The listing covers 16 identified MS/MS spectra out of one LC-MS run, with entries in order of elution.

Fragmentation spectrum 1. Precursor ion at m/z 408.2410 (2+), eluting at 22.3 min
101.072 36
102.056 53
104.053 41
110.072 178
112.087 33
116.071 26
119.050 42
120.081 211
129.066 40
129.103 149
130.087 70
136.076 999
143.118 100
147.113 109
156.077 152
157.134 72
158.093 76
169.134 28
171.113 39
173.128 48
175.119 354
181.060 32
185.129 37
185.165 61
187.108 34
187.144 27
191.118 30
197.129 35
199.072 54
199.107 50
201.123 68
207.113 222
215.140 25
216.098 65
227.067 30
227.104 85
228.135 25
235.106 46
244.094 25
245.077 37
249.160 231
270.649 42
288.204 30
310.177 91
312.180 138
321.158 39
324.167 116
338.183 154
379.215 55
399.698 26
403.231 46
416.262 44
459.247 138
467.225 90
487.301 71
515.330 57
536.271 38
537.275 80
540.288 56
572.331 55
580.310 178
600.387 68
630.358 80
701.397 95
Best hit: TNLAQLR
Estimated probability: 0.90
Not ruled out: n/a
Explained intensity: 14%
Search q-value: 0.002
Neutral mass: 814.467 Da
Assigned peaks:
| m/z | ion |
|---|---|
| 175.119 | y1 |
| 288.204 | y2 |
| 416.262 | y3 |
| 487.301 | y4 |
| 600.387 | y5 |
| 216.098 | b2 |
| 158.093 | y1-17 |
| 199.072 | b2-17 |
| 101.072 | Q immonium |
| 112.087 | R-17 immonium |

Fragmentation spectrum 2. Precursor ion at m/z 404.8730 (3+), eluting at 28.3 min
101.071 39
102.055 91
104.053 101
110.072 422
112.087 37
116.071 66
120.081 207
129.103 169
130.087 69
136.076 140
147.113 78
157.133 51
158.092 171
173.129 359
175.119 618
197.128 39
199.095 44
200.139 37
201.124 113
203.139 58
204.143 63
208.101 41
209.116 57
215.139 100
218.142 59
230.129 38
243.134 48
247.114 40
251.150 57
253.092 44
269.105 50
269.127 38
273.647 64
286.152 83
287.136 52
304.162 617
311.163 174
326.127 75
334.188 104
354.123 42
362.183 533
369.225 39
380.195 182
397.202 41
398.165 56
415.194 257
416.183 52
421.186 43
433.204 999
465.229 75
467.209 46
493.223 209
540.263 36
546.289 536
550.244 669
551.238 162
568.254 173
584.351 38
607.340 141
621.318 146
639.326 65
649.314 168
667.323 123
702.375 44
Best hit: ELHMGVLEER
Estimated probability: 0.99
Not ruled out: n/a
Explained intensity: 69%
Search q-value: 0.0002
Neutral mass: 1211.597 Da
Assigned peaks:
| m/z | ion |
|---|---|
| 175.119 | y1 |
| 304.162 | y2 |
| 433.204 | y3 |
| 546.289 | y4 |
| 273.647 | y4^2 |
| 702.375 | y6 |
| 243.134 | b2 |
| 380.195 | b3 |
| 568.254 | b5 |
| 667.323 | b6 |
| 158.092 | y1-17 |
| 286.152 | y2-18 |
| 287.136 | y2-17 |
| 415.194 | y3-18 |
| 208.101 | y3-18^2 |
| 362.183 | b3-18 |
| 493.223 | b4-18 |
| 247.114 | b4-18^2 |
| 550.244 | b5-18 |
| 649.314 | b6-18 |
| 102.055 | a1 |
| 215.139 | a2 |
| 540.263 | a5 |
| 639.326 | a6 |
| 251.150 | LH internal |
| 269.105 | HM internal |
| 326.127 | HMG internal |
| 104.053 | M immonium |
| 110.072 | H immonium |
| 112.087 | R-17 immonium |

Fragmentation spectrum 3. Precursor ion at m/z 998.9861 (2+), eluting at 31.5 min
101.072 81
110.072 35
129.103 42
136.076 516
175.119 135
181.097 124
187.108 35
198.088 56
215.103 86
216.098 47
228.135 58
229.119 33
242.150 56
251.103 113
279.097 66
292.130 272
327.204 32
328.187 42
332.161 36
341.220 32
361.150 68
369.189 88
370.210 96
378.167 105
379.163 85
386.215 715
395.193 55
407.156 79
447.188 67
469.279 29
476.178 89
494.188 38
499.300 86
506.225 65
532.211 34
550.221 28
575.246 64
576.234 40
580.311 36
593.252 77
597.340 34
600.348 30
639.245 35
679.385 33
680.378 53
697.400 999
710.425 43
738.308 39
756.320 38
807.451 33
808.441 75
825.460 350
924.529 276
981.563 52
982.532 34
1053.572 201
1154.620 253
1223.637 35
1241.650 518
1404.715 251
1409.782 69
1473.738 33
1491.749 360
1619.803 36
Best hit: VDYQSYSTEVQPTLPNR
Estimated probability: 0.99
Not ruled out: n/a
Explained intensity: 85%
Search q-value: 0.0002
Neutral mass: 1995.958 Da
Assigned peaks:
| m/z | ion |
|---|---|
| 175.119 | y1 |
| 386.215 | y3 |
| 499.300 | y4 |
| 600.348 | y5 |
| 697.400 | y6 |
| 825.460 | y7 |
| 924.529 | y8 |
| 1053.572 | y9 |
| 1154.620 | y10 |
| 1241.650 | y11 |
| 1404.715 | y12 |
| 1491.749 | y13 |
| 1619.803 | y14 |
| 215.103 | b2 |
| 378.167 | b3 |
| 506.225 | b4 |
| 593.252 | b5 |
| 756.320 | b6 |
| 369.189 | y3-17 |
| 679.385 | y6-18 |
| 680.378 | y6-17 |
| 807.451 | y7-18 |
| 1223.637 | y11-18 |
| 1473.738 | y13-18 |
| 575.246 | b5-18 |
| 576.234 | b5-17 |
| 738.308 | b6-18 |
| 187.108 | a2 |
| 198.088 | QS-18 internal |
| 216.098 | QS internal |
| 228.135 | VQ internal |
| 229.119 | EV internal |
| 251.103 | SY internal |
| 279.097 | DY internal |
| 292.130 | YQ internal |
| 361.150 | YQS-18 internal |
| 379.163 | YQS internal |
| 407.156 | DYQ internal |
| 494.188 | DYQS internal |
| 101.072 | Q immonium |
| 136.076 | Y immonium |

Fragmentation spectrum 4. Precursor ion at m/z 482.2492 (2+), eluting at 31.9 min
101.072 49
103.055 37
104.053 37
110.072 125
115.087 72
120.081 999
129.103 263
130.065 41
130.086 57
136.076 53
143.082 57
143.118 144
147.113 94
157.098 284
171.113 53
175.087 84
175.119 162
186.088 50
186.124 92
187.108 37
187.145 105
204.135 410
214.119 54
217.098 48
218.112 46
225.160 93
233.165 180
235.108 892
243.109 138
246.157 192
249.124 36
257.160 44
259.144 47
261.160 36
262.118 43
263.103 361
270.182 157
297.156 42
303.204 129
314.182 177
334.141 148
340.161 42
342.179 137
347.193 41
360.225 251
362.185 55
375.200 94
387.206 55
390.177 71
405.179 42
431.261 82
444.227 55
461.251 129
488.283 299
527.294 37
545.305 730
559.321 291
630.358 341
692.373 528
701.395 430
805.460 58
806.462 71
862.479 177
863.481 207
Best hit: DFAAAIEAR
Estimated probability: 0.99
Not ruled out: n/a
Explained intensity: 43%
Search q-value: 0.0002
Neutral mass: 962.484 Da
Assigned peaks:
| m/z | ion |
|---|---|
| 175.119 | y1 |
| 246.157 | y2 |
| 375.200 | y3 |
| 488.283 | y4 |
| 559.321 | y5 |
| 630.358 | y6 |
| 701.395 | y7 |
| 263.103 | b2 |
| 334.141 | b3 |
| 405.179 | b4 |
| 235.108 | a2 |
| 115.087 | AA-28 internal |
| 143.082 | AA internal |
| 214.119 | AAA internal |
| 120.081 | F immonium |
Further peaks fit a co-eluting peptide: VGLFGGAGVGK (2+, m/z 481.28): y1 147.113, b2 157.098, y2 204.135, b3 270.182, y3 303.204, y4 360.225, y5 431.261, y7 545.305, y8 692.373, y9 805.460, y10 862.479

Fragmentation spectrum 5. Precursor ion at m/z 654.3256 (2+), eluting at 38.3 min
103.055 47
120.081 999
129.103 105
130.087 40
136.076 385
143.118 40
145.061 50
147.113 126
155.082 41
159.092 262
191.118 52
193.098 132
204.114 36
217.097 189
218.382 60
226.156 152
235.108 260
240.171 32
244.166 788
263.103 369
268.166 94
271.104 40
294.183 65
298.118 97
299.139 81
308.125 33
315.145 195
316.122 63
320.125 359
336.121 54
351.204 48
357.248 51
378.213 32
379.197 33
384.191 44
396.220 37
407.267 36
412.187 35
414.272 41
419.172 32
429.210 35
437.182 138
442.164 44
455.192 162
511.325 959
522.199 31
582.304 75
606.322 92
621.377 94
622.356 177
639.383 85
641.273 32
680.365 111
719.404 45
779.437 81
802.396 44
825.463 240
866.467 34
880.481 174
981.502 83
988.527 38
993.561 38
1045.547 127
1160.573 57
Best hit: FDGYWQPGLPK
Estimated probability: 0.99
Not ruled out: n/a
Explained intensity: 70%
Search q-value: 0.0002
Neutral mass: 1306.637 Da
Assigned peaks:
| m/z | ion |
|---|---|
| 147.113 | y1 |
| 244.166 | y2 |
| 357.248 | y3 |
| 414.272 | y4 |
| 511.325 | y5 |
| 639.383 | y6 |
| 825.463 | y7 |
| 988.527 | y8 |
| 1045.547 | y9 |
| 1160.573 | y10 |
| 263.103 | b2 |
| 320.125 | b3 |
| 129.103 | y1-18 |
| 130.087 | y1-17 |
| 226.156 | y2-18 |
| 622.356 | y6-17 |
| 235.108 | a2 |
| 155.082 | PG internal |
| 268.166 | PGL internal |
| 315.145 | WQ internal |
| 336.121 | DGY internal |
| 522.199 | DGYW internal |
| 120.081 | F immonium |
| 136.076 | Y immonium |
| 159.092 | W immonium |
Further peaks fit a co-eluting peptide: SGGNLTVSADLFK (2+, m/z 654.85): b2 145.061, y2 294.183, y3 407.267, b5 429.210, y6 680.365, y8 880.481, y9 993.561

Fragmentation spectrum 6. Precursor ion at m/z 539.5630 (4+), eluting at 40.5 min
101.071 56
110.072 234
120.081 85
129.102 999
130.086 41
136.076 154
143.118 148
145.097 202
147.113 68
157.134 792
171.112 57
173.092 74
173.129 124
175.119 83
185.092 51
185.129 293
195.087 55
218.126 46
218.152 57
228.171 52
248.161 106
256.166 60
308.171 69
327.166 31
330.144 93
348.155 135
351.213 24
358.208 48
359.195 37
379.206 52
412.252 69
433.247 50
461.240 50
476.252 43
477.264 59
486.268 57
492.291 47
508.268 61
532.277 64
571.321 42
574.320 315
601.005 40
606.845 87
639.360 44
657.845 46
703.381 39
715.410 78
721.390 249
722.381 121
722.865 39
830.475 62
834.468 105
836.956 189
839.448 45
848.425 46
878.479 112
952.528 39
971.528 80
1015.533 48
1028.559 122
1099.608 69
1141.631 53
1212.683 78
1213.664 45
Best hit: ALAVKPSYIALGHIFPTQTK
Estimated probability: 0.90
Not ruled out: AIAVKPSYIALGHIFPTQTK - 0.05
Mass alone cannot separate the I and L versions.
Explained intensity: 79%
Neutral mass: 2154.223 Da
Assigned peaks (best match):
| m/z | ion |
|---|---|
| 147.113 | y1 |
| 248.161 | y2 |
| 477.264 | y4 |
| 574.320 | y5 |
| 721.390 | y6 |
| 834.468 | y7 |
| 971.528 | y8 |
| 486.268 | y8^2 |
| 1028.559 | y9 |
| 1141.631 | y10 |
| 571.321 | y10^2 |
| 1212.683 | y11 |
| 606.845 | y11^2 |
| 836.956 | y15^2 |
| 601.005 | y16^3 |
| 185.129 | b2 |
| 256.166 | b3 |
| 830.475 | b8 |
| 129.102 | y1-18 |
| 130.086 | y1-17 |
| 358.208 | y3-18 |
| 359.195 | y3-17 |
| 703.381 | y6-18 |
| 157.134 | a2 |
| 228.171 | a3 |
| 143.118 | AV-28 internal |
| 171.112 | AV internal |
| 185.092 | PS internal |
| 195.087 | GH internal |
| 308.171 | LGH internal |
| 327.166 | PTQ internal |
| 330.144 | PSY-18 internal |
| 348.155 | PSY internal |
| 379.206 | ALGH internal |
| 412.252 | VKPS internal |
| 461.240 | PSYI internal |
| 476.252 | KPSY internal |
| 532.277 | PSYIA internal |
| 101.071 | Q immonium |
| 110.072 | H immonium |
| 120.081 | F immonium |
| 136.076 | Y immonium |

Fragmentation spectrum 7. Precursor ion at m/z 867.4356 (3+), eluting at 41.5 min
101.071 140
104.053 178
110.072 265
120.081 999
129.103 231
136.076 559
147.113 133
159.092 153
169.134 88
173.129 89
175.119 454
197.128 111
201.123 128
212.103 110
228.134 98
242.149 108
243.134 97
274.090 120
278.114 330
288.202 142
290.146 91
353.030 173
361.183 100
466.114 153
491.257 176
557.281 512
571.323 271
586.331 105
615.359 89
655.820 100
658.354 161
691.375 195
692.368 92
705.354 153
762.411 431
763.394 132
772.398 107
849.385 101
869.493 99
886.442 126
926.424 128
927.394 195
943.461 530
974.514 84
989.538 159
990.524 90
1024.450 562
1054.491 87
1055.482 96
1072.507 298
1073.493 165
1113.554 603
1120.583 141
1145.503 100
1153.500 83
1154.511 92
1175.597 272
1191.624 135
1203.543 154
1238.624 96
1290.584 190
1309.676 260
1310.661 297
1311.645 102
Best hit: VDTIEERPGGAANVAMNIASLGATSR
Estimated probability: 0.90
Not ruled out: n/a
Explained intensity: 17%
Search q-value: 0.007
Neutral mass: 2599.285 Da
Assigned peaks:
| m/z | ion |
|---|---|
| 175.119 | y1 |
| 491.257 | y5 |
| 691.375 | y7 |
| 762.411 | y8 |
| 989.538 | y10 |
| 1120.583 | y11 |
| 1191.624 | y12 |
| 655.820 | b13^2 |
| 705.354 | b14^2 |
| 586.331 | y6-18 |
| 104.053 | M immonium |
Further peaks fit a co-eluting peptide: QPQDKDTMFAFSMEGNNSPLADR (3+, m/z 867.06): y2 290.146, y3 361.183, y5 571.323, y6 658.354, y7 772.398, y8 886.442, y9 943.461, y10 1072.507, y11 1203.543, y12 1290.584

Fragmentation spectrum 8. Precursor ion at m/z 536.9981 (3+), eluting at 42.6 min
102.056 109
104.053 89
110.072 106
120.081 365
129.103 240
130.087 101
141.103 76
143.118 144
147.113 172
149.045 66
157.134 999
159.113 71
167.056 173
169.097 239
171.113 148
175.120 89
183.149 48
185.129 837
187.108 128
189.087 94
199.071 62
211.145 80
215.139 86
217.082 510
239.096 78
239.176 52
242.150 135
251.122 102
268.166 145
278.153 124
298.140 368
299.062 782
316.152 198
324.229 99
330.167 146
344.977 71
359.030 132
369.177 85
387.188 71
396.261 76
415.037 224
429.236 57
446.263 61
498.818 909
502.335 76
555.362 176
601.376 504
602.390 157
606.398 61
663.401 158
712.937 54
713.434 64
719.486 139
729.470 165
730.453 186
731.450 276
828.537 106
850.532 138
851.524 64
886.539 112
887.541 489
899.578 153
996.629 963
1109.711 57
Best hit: LAVSELPAVKPLLMK
Estimated probability: 0.99
Not ruled out: n/a
Explained intensity: 67%
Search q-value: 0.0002
Neutral mass: 1607.972 Da
Assigned peaks:
| m/z | ion |
|---|---|
| 147.113 | y1 |
| 278.153 | y2 |
| 601.376 | y5 |
| 729.470 | y6 |
| 828.537 | y7 |
| 899.578 | y8 |
| 996.629 | y9 |
| 498.818 | y9^2 |
| 1109.711 | y10 |
| 555.362 | y10^2 |
| 663.401 | y12^2 |
| 712.937 | y13^2 |
| 185.129 | b2 |
| 129.103 | y1-18 |
| 130.087 | y1-17 |
| 157.134 | a2 |
| 141.103 | PA-28 internal |
| 143.118 | AV-28 internal |
| 159.113 | VS-28 internal |
| 169.097 | PA internal |
| 171.113 | AV internal |
| 183.149 | LP-28 internal |
| 187.108 | VS internal |
| 189.087 | SE-28 internal |
| 199.071 | SE-18 internal |
| 211.145 | LP internal |
| 217.082 | SE internal |
| 268.166 | PAV internal |
| 298.140 | VSE-18 internal |
| 316.152 | VSE internal |
| 324.229 | PLL internal |
| 330.167 | SEL internal |
| 387.188 | AVSE internal |
| 396.261 | PAVK internal |
| 429.236 | VSEL internal |
| 606.398 | PAVKPL internal |
| 102.056 | E immonium |
| 104.053 | M immonium |
| 713.434 | y13^2 M+1 |

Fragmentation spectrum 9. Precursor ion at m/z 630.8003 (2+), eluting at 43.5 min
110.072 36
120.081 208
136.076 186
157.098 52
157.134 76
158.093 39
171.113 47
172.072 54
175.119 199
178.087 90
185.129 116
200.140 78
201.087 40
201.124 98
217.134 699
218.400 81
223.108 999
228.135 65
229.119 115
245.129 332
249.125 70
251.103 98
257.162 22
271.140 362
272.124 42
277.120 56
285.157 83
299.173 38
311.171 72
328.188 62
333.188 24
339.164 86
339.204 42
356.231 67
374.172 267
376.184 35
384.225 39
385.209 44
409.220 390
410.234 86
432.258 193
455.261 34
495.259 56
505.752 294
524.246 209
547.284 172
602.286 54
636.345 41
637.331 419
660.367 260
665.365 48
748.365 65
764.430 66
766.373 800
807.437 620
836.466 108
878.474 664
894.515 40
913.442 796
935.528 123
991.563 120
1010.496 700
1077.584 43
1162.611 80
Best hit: SYPFEIDSFR
Estimated probability: 0.99
Not ruled out: n/a
Explained intensity: 61%
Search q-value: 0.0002
Neutral mass: 1259.586 Da
Assigned peaks:
| m/z | ion |
|---|---|
| 175.119 | y1 |
| 409.220 | y3 |
| 524.246 | y4 |
| 637.331 | y5 |
| 766.373 | y6 |
| 913.442 | y7 |
| 1010.496 | y8 |
| 505.752 | y8^2 |
| 251.103 | b2 |
| 158.093 | y1-17 |
| 748.365 | y6-18 |
| 223.108 | a2 |
| 201.124 | ID-28 internal |
| 217.134 | PF-28 internal |
| 229.119 | ID internal |
| 245.129 | PF internal |
| 249.125 | FE-28 internal |
| 277.120 | FE internal |
| 374.172 | PFE internal |
| 602.286 | PFEID internal |
| 120.081 | F immonium |
| 136.076 | Y immonium |
Further peaks fit a co-eluting peptide: VGNLAFLDVTGR (2+, m/z 631.35): b2 157.098, b3 271.140, y3 333.188, b4 384.225, y4 432.258, b5 455.261, y5 547.284, y6 660.367, y7 807.437, y8 878.474, y9 991.563

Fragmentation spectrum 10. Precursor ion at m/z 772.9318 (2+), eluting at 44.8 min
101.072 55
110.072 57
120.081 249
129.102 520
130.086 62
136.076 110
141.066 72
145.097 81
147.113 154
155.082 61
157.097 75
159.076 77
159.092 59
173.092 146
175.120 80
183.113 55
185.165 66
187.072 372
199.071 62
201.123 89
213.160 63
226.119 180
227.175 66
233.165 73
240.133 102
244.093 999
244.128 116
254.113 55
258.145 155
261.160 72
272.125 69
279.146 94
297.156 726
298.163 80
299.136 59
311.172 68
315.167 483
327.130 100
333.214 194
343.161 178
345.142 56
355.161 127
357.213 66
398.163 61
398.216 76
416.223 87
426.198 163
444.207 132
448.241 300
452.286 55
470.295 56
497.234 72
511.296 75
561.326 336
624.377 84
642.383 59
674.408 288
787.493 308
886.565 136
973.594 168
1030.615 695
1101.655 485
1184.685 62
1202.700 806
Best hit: ADGVTAGSVLLLDSVK
Estimated probability: 0.99
Not ruled out: n/a
Explained intensity: 75%
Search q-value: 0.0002
Neutral mass: 1543.849 Da
Assigned peaks:
| m/z | ion |
|---|---|
| 147.113 | y1 |
| 333.214 | y3 |
| 448.241 | y4 |
| 561.326 | y5 |
| 674.408 | y6 |
| 787.493 | y7 |
| 886.565 | y8 |
| 973.594 | y9 |
| 1030.615 | y10 |
| 1101.655 | y11 |
| 1202.700 | y12 |
| 187.072 | b2 |
| 244.093 | b3 |
| 343.161 | b4 |
| 444.207 | b5 |
| 129.102 | y1-18 |
| 130.086 | y1-17 |
| 1184.685 | y12-18 |
| 642.383 | y13-18^2 |
| 426.198 | b5-18 |
| 497.234 | b6-18 |
| 159.076 | a2 |
| 315.167 | a4 |
| 145.097 | TA-28 internal |
| 155.082 | TA-18 internal |
| 157.097 | GV internal |
| 173.092 | TA internal |
| 183.113 | VT-18 internal |
| 185.165 | VL-28 internal |
| 201.123 | VT internal |
| 213.160 | VL internal |
| 226.119 | GSV-18 internal |
| 227.175 | LL internal |
| 240.133 | GVT-18 internal |
| 244.128 | GSV internal |
| 258.145 | GVT internal |
| 272.125 | DGV internal |
| 357.213 | GSVL internal |

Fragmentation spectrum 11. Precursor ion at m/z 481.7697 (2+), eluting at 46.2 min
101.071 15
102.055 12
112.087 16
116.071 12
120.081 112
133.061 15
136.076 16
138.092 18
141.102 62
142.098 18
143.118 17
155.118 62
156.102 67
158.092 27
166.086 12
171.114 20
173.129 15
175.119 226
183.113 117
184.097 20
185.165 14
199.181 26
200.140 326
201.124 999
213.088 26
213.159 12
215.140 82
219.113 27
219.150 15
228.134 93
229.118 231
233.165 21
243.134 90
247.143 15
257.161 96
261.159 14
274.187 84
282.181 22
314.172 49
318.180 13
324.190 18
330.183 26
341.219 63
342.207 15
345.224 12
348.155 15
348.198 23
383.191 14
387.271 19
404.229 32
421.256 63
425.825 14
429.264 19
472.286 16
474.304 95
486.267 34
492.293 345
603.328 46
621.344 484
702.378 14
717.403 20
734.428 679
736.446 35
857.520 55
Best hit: DILEAFVR
Estimated probability: 0.99
Not ruled out: n/a
Explained intensity: 50%
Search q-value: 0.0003
Neutral mass: 961.525 Da
Assigned peaks:
| m/z | ion |
|---|---|
| 175.119 | y1 |
| 274.187 | y2 |
| 421.256 | y3 |
| 492.293 | y4 |
| 229.118 | b2 |
| 342.207 | b3 |
| 158.092 | y1-17 |
| 257.161 | y2-17 |
| 404.229 | y3-17 |
| 603.328 | y5-18 |
| 324.190 | b3-18 |
| 201.124 | a2 |
| 215.140 | LE-28 internal |
| 219.113 | AF internal |
| 219.150 | FV-28 internal |
| 243.134 | LE internal |
| 247.143 | FV internal |
| 314.172 | LEA internal |
| 318.180 | AFV internal |
| 348.155 | EAF internal |
| 102.055 | E immonium |
| 112.087 | R-17 immonium |
| 120.081 | F immonium |

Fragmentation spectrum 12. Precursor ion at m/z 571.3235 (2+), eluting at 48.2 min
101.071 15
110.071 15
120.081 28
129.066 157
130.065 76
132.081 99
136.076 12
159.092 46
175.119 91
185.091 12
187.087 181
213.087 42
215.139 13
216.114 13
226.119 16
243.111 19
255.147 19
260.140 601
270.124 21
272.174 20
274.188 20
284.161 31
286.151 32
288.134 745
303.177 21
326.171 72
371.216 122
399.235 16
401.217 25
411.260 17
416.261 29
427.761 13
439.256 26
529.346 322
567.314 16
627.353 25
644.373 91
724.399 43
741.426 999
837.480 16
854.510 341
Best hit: TWLPDLLQR
Estimated probability: 0.99
Not ruled out: n/a
Explained intensity: 84%
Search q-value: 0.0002
Neutral mass: 1140.632 Da
Assigned peaks:
| m/z | ion |
|---|---|
| 175.119 | y1 |
| 303.177 | y2 |
| 416.261 | y3 |
| 529.346 | y4 |
| 644.373 | y5 |
| 741.426 | y6 |
| 371.216 | y6^2 |
| 854.510 | y7 |
| 427.761 | y7^2 |
| 288.134 | b2 |
| 401.217 | b3 |
| 286.151 | y2-17 |
| 399.235 | y3-17 |
| 627.353 | y5-17 |
| 724.399 | y6-17 |
| 837.480 | y7-17 |
| 270.124 | b2-18 |
| 260.140 | a2 |
| 185.091 | PD-28 internal |
| 213.087 | PD internal |
| 326.171 | LPD internal |
| 439.256 | LPDL internal |
| 567.314 | PDLLQ internal |
| 101.071 | Q immonium |
| 159.092 | W immonium |

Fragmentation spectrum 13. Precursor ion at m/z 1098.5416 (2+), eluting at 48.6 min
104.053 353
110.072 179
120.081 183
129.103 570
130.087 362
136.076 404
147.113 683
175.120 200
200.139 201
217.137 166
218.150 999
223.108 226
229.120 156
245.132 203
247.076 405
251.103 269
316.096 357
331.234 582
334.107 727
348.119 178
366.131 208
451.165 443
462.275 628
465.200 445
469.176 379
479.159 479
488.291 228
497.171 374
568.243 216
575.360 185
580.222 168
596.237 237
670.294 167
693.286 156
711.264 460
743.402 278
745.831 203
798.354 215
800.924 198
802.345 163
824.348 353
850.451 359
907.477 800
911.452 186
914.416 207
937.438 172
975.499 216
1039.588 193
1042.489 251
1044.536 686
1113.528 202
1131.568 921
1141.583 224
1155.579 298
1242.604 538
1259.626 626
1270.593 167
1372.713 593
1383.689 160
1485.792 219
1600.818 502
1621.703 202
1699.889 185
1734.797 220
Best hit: MDSYVDLLQSHGGSMIMLAK
Estimated probability: 0.90
Not ruled out: n/a
Explained intensity: 82%
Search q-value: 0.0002
Neutral mass: 2195.069 Da
Assigned peaks:
| m/z | ion |
|---|---|
| 147.113 | y1 |
| 218.150 | y2 |
| 331.234 | y3 |
| 462.275 | y4 |
| 575.360 | y5 |
| 850.451 | y8 |
| 907.477 | y9 |
| 1044.536 | y10 |
| 1131.568 | y11 |
| 1259.626 | y12 |
| 1372.713 | y13 |
| 1485.792 | y14 |
| 743.402 | y14^2 |
| 1600.818 | y15 |
| 1699.889 | y16 |
| 975.499 | y18^2 |
| 247.076 | b2 |
| 334.107 | b3 |
| 497.171 | b4 |
| 596.237 | b5 |
| 711.264 | b6 |
| 824.348 | b7 |
| 937.438 | b8 |
| 745.831 | b14^2 |
| 1621.703 | b15 |
| 1734.797 | b16 |
| 129.103 | y1-18 |
| 130.087 | y1-17 |
| 200.139 | y2-18 |
| 1242.604 | y12-17 |
| 316.096 | b3-18 |
| 479.159 | b4-18 |
| 802.345 | b15-18^2 |
| 469.176 | a4 |
| 568.243 | a5 |
| 217.137 | MI-28 internal |
| 223.108 | SY-28 internal |
| 229.120 | DL internal |
| 245.132 | MI internal |
| 251.103 | SY internal |
| 348.119 | DSY-18 internal |
| 366.131 | DSY internal |
| 465.200 | DSYV internal |
| 104.053 | M immonium |
| 110.072 | H immonium |
| 136.076 | Y immonium |

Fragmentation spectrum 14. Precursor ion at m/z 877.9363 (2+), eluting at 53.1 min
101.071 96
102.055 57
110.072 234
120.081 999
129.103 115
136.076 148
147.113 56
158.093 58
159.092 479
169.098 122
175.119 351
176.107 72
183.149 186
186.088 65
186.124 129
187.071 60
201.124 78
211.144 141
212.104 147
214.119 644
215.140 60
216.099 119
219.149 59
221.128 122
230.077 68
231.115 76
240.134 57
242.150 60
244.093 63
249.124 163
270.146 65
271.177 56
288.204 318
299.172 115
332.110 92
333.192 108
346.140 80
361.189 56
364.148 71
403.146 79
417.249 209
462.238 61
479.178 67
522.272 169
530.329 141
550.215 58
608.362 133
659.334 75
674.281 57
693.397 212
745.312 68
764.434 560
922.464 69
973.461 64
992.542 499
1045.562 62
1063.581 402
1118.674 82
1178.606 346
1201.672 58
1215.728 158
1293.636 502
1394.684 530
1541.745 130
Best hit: GGVFTDDAIDAYIELR
Estimated probability: 0.99
Not ruled out: n/a
Explained intensity: 68%
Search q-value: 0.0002
Neutral mass: 1753.858 Da
Assigned peaks:
| m/z | ion |
|---|---|
| 175.119 | y1 |
| 288.204 | y2 |
| 417.249 | y3 |
| 530.329 | y4 |
| 693.397 | y5 |
| 764.434 | y6 |
| 992.542 | y8 |
| 1063.581 | y9 |
| 1178.606 | y10 |
| 1293.636 | y11 |
| 1394.684 | y12 |
| 1541.745 | y13 |
| 214.119 | b3 |
| 361.189 | b4 |
| 462.238 | b5 |
| 158.093 | y1-17 |
| 271.177 | y2-17 |
| 1045.562 | y9-18 |
| 674.281 | b7-18 |
| 745.312 | b8-18 |
| 186.124 | a3 |
| 333.192 | a4 |
| 187.071 | DA internal |
| 221.128 | FT-28 internal |
| 231.115 | FT-18 internal |
| 249.124 | FT internal |
| 332.110 | TDD internal |
| 403.146 | TDDA internal |
| 479.178 | FTDD internal |
| 102.055 | E immonium |
| 120.081 | F immonium |
| 136.076 | Y immonium |

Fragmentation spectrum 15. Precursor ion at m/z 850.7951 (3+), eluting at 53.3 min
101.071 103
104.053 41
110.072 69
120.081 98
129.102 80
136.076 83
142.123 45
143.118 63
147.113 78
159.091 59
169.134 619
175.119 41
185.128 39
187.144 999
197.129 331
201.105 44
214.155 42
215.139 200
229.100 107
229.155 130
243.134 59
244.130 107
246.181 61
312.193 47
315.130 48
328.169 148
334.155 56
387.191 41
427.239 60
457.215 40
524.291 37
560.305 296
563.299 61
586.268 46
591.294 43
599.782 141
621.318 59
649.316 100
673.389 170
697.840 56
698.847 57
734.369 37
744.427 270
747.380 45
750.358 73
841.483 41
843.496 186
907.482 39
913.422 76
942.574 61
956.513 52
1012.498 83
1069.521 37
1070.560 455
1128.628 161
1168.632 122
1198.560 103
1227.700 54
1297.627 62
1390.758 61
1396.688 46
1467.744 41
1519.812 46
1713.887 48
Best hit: TIPVPMVVGHEYVGEVVAIGQEVK
Estimated probability: 0.99
Not ruled out: n/a
Explained intensity: 65%
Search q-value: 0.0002
Neutral mass: 2549.363 Da
Assigned peaks:
| m/z | ion |
|---|---|
| 147.113 | y1 |
| 246.181 | y2 |
| 560.305 | y5 |
| 673.389 | y6 |
| 744.427 | y7 |
| 843.496 | y8 |
| 1128.628 | y11 |
| 1227.700 | y12 |
| 1390.758 | y13 |
| 1519.812 | y14 |
| 1713.887 | y16 |
| 956.513 | y18^2 |
| 1070.560 | y20^2 |
| 1168.632 | y22^2 |
| 215.139 | b2 |
| 312.193 | b3 |
| 129.102 | y1-18 |
| 229.155 | y2-17 |
| 197.129 | b2-18 |
| 187.144 | a2 |
| 185.128 | AI internal |
| 201.105 | PM-28 internal |
| 229.100 | PM internal |
| 315.130 | GQE internal |
| 328.169 | VPM internal |
| 427.239 | VPMV internal |
| 524.291 | PVPMV internal |
| 621.318 | PMVVGH internal |
| 101.071 | Q immonium |
| 104.053 | M immonium |
| 110.072 | H immonium |
| 136.076 | Y immonium |

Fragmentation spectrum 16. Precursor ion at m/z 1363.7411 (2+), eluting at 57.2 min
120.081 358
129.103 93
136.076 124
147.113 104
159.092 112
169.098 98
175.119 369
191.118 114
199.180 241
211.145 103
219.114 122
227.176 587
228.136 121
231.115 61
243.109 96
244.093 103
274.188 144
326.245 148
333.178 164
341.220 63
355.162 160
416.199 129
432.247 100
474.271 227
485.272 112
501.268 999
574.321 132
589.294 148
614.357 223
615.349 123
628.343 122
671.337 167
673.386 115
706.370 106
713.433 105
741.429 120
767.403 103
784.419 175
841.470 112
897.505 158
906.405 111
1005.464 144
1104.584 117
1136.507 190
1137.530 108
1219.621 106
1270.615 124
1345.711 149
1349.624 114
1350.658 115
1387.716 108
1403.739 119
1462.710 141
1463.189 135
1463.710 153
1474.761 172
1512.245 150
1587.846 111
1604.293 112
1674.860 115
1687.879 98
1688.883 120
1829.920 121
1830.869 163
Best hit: LADSGLNIIAATSLTDAAQQVVAAVEGK
Estimated probability: 0.90
Not ruled out: n/a
Explained intensity: 16%
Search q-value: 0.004
Neutral mass: 2725.468 Da
Assigned peaks:
| m/z | ion |
|---|---|
| 147.113 | y1 |
| 333.178 | y3 |
| 432.247 | y4 |
| 574.321 | y6 |
| 673.386 | y7 |
| 1687.879 | y17 |
| 671.337 | b7 |
| 784.419 | b8 |
| 897.505 | b9 |
| 129.103 | y1-18 |
| 485.272 | y5-18 |
| 767.403 | b8-17 |
| 1688.883 | y17 M+1 |

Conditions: Protease for the digest: trypsin. Run on Q Exactive.